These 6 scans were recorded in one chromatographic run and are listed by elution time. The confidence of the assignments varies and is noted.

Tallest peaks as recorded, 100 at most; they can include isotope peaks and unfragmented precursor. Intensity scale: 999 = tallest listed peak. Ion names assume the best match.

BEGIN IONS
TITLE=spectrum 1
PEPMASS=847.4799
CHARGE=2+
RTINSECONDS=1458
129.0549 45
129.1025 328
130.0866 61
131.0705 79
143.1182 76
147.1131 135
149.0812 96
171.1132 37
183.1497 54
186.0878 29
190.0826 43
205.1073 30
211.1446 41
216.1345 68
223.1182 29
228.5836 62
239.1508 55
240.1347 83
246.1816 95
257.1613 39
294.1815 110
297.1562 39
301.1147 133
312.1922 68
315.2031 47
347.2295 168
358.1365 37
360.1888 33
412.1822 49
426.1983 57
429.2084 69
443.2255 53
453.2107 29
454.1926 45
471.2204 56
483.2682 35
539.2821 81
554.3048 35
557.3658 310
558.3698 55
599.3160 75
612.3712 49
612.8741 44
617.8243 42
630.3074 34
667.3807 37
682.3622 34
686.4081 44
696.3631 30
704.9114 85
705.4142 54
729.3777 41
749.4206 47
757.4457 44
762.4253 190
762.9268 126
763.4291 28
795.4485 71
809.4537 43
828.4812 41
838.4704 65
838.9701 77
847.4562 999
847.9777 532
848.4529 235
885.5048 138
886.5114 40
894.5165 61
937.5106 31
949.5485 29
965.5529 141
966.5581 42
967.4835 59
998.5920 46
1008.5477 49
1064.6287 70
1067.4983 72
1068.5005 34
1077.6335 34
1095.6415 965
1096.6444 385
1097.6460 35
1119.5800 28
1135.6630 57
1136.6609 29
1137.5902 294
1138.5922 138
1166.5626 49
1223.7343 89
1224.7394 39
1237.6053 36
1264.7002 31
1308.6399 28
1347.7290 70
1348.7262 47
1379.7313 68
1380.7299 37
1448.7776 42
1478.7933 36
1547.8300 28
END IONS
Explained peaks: {"147.1131": "y1+", "246.1816": "y2+", "347.2295": "y3+", "557.3658": "y5+", "686.4081": "y6+", "757.4457": "y7+", "828.4812": "y8+", "885.5048": "y9+", "998.5920": "y10+", "1095.6415": "y11+", "1223.7343": "y12+", "612.3712": "y12++", "704.9114": "y14++", "762.4253": "y15++", "171.1132": "b2+", "471.2204": "b5+", "599.3160": "b6+", "696.3631": "b7+", "809.4537": "b8+", "937.5106": "b10+", "1008.5477": "b11+", "1137.5902": "b12+", "617.8243": "b13++", "1347.7290": "b14+", "1448.7776": "b15+", "1547.8300": "b16+", "129.1025": "y1-H2O+", "130.0866": "y1-NH3+", "1077.6335": "y11-H2O+", "453.2107": "b5-H2O+", "454.1926": "b5-NH3+", "1119.5800": "b12-H2O+", "143.1182": "a2+", "443.2255": "a5+", "838.4704": "prec-H2O++", "838.9701": "prec-NH3++", "183.1497": "int. PL-CO", "186.0878": "int. GQ", "211.1446": "int. PL", "257.1613": "int. QK", "294.1815": "int. PIT-H2O", "301.1147": "int. N[Deamidated]GQ", "312.1922": "int. PIT", "429.2084": "int. N[Deamidated]GQK", "539.2821": "int. PLGAAE", "558.3698": "y5+ iso1", "612.8741": "y12++ iso1", "705.4142": "y14++ iso1", "762.9268": "y15++ iso1", "763.4291": "y15++ iso2", "886.5114": "y9+ iso1", "1096.6444": "y11+ iso1", "1097.6460": "y11+ iso2", "1138.5922": "b12+ iso1", "1224.7394": "y12+ iso1", "1348.7262": "b14+ iso1"}
Interpretation: GLN[Deamidated]GQKPLGAAEPITVK (99%)
Mods: deamidation on N3 | Organism: Homo sapiens | Precursor neutral mass: 1692.945 Da

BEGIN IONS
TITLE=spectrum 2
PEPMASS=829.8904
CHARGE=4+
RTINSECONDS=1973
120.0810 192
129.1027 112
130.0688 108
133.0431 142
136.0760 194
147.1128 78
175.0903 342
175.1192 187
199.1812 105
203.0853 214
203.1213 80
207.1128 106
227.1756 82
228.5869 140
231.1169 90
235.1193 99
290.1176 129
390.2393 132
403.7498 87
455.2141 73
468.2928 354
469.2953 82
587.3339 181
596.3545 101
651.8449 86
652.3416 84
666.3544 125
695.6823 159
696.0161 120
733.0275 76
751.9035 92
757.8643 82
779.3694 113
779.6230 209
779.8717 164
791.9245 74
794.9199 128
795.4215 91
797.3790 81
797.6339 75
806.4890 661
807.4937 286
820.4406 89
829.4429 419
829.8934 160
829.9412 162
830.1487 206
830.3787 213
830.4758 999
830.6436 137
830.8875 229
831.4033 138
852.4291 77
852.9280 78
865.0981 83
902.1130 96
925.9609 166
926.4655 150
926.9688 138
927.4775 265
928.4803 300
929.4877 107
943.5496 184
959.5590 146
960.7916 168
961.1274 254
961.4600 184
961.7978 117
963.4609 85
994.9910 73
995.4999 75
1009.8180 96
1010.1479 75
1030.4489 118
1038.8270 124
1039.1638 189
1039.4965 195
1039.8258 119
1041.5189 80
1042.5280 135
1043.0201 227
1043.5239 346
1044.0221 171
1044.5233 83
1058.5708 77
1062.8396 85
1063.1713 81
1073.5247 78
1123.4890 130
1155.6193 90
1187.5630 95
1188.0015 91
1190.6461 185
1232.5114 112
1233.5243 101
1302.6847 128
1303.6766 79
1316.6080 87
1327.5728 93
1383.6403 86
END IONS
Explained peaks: {"175.1192": "y1+", "468.2928": "y4+", "596.3545": "y5+", "806.4890": "y7+", "403.7498": "y7++", "943.5496": "y8+", "1058.5708": "y9+", "794.9199": "y14++", "852.4291": "y15++", "925.9609": "y16++", "1043.0201": "y18++", "695.6823": "y18+++", "960.7916": "y24+++", "1009.8180": "y25+++", "1038.8270": "y26+++", "779.3694": "y26++++", "203.0853": "b2+", "290.1176": "b3+", "1232.5114": "b10+", "175.0903": "a2+", "829.8934": "prec++++", "120.0810": "imm F", "133.0431": "imm C(cam)", "469.2953": "y4+ iso1", "696.0161": "y18+++ iso1", "779.6230": "y26++++ iso1", "779.8717": "y26++++ iso2", "795.4215": "y14++ iso1", "807.4937": "y7+ iso1", "830.1487": "prec++++ iso1", "852.9280": "y15++ iso1", "926.4655": "y16++ iso1", "926.9688": "y16++ iso2", "927.4775": "y16++ iso3", "961.1274": "y24+++ iso1", "961.4600": "y24+++ iso2", "961.7978": "y24+++ iso3", "1010.1479": "y25+++ iso1", "1039.1638": "y26+++ iso1", "1039.4965": "y26+++ iso2", "1039.8258": "y26+++ iso3", "1043.5239": "y18++ iso1", "1044.0221": "y18++ iso2", "1044.5233": "y18++ iso3", "1233.5243": "b10+ iso1"}
Interpretation: MASFC[Carbamidomethyl]QEHLQPHFDSPAFQDHPLQPPVR (99%)
Mods: carbamidomethylation on C5 | Organism: Homo sapiens | Precursor neutral mass: 3315.532 Da

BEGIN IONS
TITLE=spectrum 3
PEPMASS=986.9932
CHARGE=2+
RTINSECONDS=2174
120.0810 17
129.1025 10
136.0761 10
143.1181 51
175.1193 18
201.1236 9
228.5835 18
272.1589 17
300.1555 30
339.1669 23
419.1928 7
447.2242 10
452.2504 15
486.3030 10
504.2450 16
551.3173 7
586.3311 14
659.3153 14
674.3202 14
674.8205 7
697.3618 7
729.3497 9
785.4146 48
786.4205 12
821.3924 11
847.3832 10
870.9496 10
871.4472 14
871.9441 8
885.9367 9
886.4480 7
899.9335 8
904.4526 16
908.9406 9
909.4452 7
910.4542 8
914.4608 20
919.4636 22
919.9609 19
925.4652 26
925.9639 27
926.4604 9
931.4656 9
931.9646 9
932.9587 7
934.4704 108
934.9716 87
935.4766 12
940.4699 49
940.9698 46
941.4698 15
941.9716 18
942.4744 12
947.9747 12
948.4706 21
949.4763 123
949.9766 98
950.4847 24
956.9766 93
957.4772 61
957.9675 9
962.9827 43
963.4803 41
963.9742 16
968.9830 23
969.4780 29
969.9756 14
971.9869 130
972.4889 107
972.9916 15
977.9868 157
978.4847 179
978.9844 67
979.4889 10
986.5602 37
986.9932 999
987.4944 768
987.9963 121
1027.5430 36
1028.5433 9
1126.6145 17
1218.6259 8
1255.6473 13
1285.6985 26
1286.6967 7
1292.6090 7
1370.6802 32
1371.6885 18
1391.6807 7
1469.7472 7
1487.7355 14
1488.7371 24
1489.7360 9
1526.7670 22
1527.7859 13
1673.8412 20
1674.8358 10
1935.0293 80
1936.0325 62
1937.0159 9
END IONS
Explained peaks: {"175.1193": "y1+", "486.3030": "y4+", "785.4146": "y7+", "914.4608": "y8+", "1027.5430": "y9+", "1126.6145": "y10+", "1255.6473": "y11+", "1370.6802": "y12+", "1469.7472": "y13+", "1526.7670": "y14+", "1673.8412": "y15+", "300.1555": "b2+", "447.2242": "b3+", "504.2450": "b4+", "847.3832": "b7+", "143.1181": "a1+", "272.1589": "a2+", "977.9868": "prec-H2O++", "986.9932": "prec++", "419.1928": "int. FGVD", "120.0810": "imm F", "786.4205": "y7+ iso1", "978.4847": "prec-H2O++ iso1", "978.9844": "prec-H2O++ iso2", "979.4889": "prec-H2O++ iso3", "987.4944": "prec++ iso1", "987.9963": "prec++ iso2", "1028.5433": "y9+ iso1", "1371.6885": "y12+ iso1", "1674.8358": "y15+ iso1"}
Interpretation: [Carbamidomethyl]-IEFGVDEVIEPSDTLPR (60%) / IE[Carbamidomethyl]FGVDEVIEPSDTLPR (15%)
Precursor neutral mass: 1971.972 Da

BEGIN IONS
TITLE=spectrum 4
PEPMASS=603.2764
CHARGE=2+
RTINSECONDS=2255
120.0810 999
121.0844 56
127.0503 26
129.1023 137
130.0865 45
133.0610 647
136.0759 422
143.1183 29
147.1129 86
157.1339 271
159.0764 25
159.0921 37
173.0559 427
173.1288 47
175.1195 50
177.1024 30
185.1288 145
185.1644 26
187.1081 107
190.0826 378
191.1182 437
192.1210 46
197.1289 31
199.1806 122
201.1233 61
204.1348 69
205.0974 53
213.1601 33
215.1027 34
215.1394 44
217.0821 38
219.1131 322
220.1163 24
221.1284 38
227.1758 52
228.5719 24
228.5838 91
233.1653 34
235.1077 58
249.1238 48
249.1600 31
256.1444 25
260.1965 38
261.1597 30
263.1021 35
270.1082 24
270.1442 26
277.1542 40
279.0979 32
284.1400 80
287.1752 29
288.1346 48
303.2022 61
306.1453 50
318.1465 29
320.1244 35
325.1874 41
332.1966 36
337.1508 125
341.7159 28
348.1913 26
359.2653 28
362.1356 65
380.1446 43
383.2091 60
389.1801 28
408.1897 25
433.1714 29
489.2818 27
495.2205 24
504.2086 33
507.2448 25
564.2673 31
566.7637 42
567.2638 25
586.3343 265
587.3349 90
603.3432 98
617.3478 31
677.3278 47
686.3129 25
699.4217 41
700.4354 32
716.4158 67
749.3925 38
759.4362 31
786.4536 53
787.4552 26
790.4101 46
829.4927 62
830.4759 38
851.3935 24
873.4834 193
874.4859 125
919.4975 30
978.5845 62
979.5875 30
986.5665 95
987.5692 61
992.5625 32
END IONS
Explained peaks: {"133.0610": "y1+", "190.0826": "y2+", "337.1508": "y3+", "408.1897": "y4+", "495.2205": "y5+", "185.1288": "b2+", "348.1913": "b3+", "564.2673": "b5+", "173.0559": "y2-NH3+", "320.1244": "y3-NH3+", "851.3935": "b8-H2O+", "157.1339": "a2+", "159.0764": "int. SA", "177.1024": "int. FG-CO", "191.1182": "int. AF-CO", "205.0974": "int. FG", "217.0821": "int. DT", "219.1131": "int. AF", "221.1284": "int. TF-CO", "235.1077": "int. FS", "249.1238": "int. TF", "249.1600": "int. LY-CO", "277.1542": "int. LY", "279.0979": "int. YD", "288.1346": "int. FSA-H2O", "306.1453": "int. FSA", "362.1356": "int. YDT-H2O", "380.1446": "int. YDT", "120.0810": "imm F", "136.0759": "imm Y", "121.0844": "imm F iso1", "192.1210": "int. AF-CO iso1", "220.1163": "int. AF iso1"}
Interpretation: ALYDTFSAFGN (99%)
Mods: none | Precursor neutral mass: 1204.538 Da

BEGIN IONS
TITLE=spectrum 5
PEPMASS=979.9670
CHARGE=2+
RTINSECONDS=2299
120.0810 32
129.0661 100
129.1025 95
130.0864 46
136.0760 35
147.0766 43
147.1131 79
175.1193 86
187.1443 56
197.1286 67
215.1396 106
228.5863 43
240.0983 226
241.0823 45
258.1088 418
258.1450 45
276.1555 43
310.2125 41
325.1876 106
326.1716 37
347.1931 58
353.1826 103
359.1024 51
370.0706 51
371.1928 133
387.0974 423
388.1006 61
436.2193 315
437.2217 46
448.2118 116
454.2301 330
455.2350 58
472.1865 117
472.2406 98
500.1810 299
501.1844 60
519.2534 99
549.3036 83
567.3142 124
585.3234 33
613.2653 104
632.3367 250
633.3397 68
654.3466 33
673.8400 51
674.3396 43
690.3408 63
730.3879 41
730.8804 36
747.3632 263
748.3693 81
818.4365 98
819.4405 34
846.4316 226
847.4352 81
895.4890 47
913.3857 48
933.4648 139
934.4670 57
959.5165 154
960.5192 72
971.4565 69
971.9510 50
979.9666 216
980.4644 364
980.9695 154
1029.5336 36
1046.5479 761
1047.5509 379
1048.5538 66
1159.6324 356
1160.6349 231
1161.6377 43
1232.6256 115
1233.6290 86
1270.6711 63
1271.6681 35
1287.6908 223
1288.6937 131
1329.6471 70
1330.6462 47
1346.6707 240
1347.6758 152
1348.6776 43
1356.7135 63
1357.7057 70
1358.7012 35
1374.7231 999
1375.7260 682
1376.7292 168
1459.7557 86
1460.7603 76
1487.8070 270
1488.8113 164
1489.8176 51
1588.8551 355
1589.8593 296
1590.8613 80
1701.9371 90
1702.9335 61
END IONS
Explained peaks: {"147.1131": "y1+", "276.1555": "y2+", "347.1931": "y3+", "690.3408": "y6+", "818.4365": "y7+", "933.4648": "y8+", "1046.5479": "y9+", "1232.6256": "y10+", "1346.6707": "y11+", "673.8400": "y11++", "1459.7557": "y12+", "730.3879": "y12++", "387.0974": "b3+", "500.1810": "b4+", "613.2653": "b5+", "913.3857": "b7+", "129.1025": "y1-H2O+", "130.0864": "y1-NH3+", "258.1450": "y2-H2O+", "1329.6471": "y11-NH3+", "370.0706": "b3-NH3+", "359.1024": "a3+", "472.1865": "a4+", "971.4565": "prec-NH3++", "979.9666": "prec++", "388.1006": "b3+ iso1", "501.1844": "b4+ iso1", "674.3396": "y11++ iso1", "819.4405": "y7+ iso1", "934.4670": "y8+ iso1", "971.9510": "prec-NH3++ iso1", "980.4644": "prec++ iso1", "980.9695": "prec++ iso2", "1047.5509": "y9+ iso1", "1048.5538": "y9+ iso2", "1233.6290": "y10+ iso1", "1330.6462": "y11-NH3+ iso1", "1347.6758": "y11+ iso1", "1348.6776": "y11+ iso2", "1460.7603": "y12+ iso1"}
Interpretation: C[Carbamidomethyl]N[Ammonia-loss]EIINWLDKNQTAEK (75%)
Precursor neutral mass: 1957.919 Da

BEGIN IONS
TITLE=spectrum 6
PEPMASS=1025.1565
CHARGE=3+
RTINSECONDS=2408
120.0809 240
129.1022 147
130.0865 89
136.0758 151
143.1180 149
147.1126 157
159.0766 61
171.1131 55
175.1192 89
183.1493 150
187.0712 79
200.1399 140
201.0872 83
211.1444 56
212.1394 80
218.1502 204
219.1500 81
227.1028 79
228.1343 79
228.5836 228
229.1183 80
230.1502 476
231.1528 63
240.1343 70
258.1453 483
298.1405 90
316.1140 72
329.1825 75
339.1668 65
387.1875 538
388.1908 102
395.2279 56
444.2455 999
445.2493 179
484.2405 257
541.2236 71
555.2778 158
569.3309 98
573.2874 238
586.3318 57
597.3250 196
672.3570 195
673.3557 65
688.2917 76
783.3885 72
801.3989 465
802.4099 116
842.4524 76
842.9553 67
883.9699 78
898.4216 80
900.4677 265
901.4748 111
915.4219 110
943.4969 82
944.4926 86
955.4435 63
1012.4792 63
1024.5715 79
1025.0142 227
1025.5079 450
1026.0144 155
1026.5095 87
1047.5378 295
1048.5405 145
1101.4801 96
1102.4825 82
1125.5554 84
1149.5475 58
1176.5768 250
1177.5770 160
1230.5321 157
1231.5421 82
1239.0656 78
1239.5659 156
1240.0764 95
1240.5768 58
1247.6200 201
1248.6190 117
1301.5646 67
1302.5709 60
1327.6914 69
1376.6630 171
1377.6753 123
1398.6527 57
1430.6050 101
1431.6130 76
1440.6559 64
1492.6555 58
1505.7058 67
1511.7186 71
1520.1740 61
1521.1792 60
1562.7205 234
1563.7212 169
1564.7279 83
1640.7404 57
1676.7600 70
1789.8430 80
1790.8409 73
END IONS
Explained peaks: {"147.1126": "y1+", "218.1502": "y2+", "444.2455": "y4+", "573.2874": "y5+", "672.3570": "y6+", "801.3989": "y7+", "900.4677": "y8+", "1047.5378": "y9+", "1176.5768": "y10+", "1247.6200": "y11+", "1376.6630": "y12+", "1505.7058": "y13+", "1562.7205": "y14+", "1789.8430": "y17+", "1239.0656": "y24++", "258.1453": "b2+", "387.1875": "b3+", "484.2405": "b4+", "597.3250": "b5+", "1398.6527": "b14+", "129.1022": "y1-H2O+", "130.0865": "y1-NH3+", "200.1399": "y2-H2O+", "329.1825": "y3-H2O+", "555.2778": "y5-H2O+", "783.3885": "y7-H2O+", "240.1343": "b2-H2O+", "230.1502": "a2+", "569.3309": "a5+", "143.1180": "int. GL-CO", "159.0766": "int. GE-CO", "171.1131": "int. GL", "183.1493": "int. PL-CO", "187.0712": "int. GE", "201.0872": "int. EA", "211.1444": "int. PL", "227.1028": "int. EP", "228.1343": "int. GGL", "229.1183": "int. VE", "298.1405": "int. PEA", "316.1140": "int. GEE", "395.2279": "int. PLPS", "541.2236": "int. PSSGPD", "120.0809": "imm F", "231.1528": "a2+ iso1", "388.1908": "b3+ iso1", "445.2493": "y4+ iso1", "673.3557": "y6+ iso1", "901.4748": "y8+ iso1", "1048.5405": "y9+ iso1", "1177.5770": "y10+ iso1", "1239.5659": "y24++ iso1", "1240.0764": "y24++ iso2", "1240.5768": "y24++ iso3", "1248.6190": "y11+ iso1", "1377.6753": "y12+ iso1", "1563.7212": "y14+ iso1", "1564.7279": "y14+ iso2", "1790.8409": "y17+ iso1"}
Interpretation: [Carbamidomethyl]-SLEPLPSSGPDFGGLGEEAEFVEVEPEAK (75%)
Precursor neutral mass: 3072.448 Da

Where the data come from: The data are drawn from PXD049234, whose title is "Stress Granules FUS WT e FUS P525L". The sample comes from Homo sapiens. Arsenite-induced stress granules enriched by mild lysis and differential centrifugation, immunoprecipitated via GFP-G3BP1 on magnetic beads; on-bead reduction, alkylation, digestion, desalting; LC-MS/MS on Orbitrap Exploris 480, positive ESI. Experimental condition: material: stress granule immunoprecipitate; genotype: FUS wild type; treatment: anti-GFP pull-down (GFP-G3BP1); stress: sodium arsenite 0.5 mM. The proteins were cleaved with trypsin. MS2 spectra: HCD, acquired on Orbitrap Exploris 480.